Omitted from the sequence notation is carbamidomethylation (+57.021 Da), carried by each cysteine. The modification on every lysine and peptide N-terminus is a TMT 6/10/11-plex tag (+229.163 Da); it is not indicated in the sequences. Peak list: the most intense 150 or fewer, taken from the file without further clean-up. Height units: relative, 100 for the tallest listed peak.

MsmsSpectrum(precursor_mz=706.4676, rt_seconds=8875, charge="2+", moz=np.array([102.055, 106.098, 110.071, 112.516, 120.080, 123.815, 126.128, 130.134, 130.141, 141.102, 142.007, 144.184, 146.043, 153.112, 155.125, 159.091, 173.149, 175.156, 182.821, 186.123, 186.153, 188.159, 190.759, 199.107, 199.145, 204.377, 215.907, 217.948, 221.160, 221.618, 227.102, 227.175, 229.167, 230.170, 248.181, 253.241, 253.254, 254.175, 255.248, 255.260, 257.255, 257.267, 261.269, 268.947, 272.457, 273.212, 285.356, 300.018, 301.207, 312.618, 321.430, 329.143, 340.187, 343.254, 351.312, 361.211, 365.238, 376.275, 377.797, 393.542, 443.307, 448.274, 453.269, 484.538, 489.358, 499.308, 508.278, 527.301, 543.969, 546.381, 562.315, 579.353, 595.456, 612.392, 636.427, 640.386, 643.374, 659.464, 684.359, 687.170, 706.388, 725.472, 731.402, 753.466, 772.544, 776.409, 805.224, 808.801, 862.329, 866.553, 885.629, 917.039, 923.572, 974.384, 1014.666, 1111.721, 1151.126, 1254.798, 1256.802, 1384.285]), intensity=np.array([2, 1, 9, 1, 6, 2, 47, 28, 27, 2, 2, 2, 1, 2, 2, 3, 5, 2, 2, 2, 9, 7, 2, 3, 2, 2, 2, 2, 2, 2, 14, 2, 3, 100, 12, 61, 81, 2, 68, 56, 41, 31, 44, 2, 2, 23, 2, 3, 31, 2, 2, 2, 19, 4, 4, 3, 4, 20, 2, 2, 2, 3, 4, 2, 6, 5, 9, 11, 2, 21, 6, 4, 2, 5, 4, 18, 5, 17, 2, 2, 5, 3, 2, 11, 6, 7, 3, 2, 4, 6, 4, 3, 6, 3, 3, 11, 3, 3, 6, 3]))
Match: APELLLGIK
Estimated probability: 99%
Error: -0.7 ppm
Intensity explained: 42%
Cleavages seen: 8 of 8
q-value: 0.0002
From protein: cyclin-dependent kinase (MGAL_10B049669, A0A8B6BV00)
Protein positions: 598-606
Taxon: Mytilus galloprovincialis
Peaks accounted for:
| m/z | ion |
|---|---|
| 102.06 | Imm-E |
| 126.13 | reporter ion |
| 130.13 | reporter ion |
| 130.14 | reporter ion |
| 230.17 | whole tag |
| 273.21 | a1 |
| 301.21 | b1 |
| 340.19 | internal PEL |
| 376.28 | y1 |
| 453.27 | internal PELL |
| 489.36 | y2 |
| 499.31 | a3 |
| 527.30 | b3 |
| 546.38 | y3 |
| 612.39 | a4 |
| 640.39 | b4 |
| 659.46 | y4 |
| 725.47 | a5 |
| 753.47 | b5 |
| 772.54 | y5 |
| 866.55 | b6 |
| 885.63 | y6 |
| 923.57 | b7 |
| 1014.67 | y7 |
| 1111.72 | y8 |

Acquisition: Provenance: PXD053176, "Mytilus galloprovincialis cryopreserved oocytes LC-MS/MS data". Biological source: Mytilus galloprovincialis. Sample conditions: material: oocytes; multiplexed conditions: seawater control, DMSO 1.5 M, ethylene glycol 1.5 M, each cryoprotectant with flash freezing or monitored slow freezing; fraction: 7. Protease: trypsin. Spectrometer: LTQ Orbitrap Elite.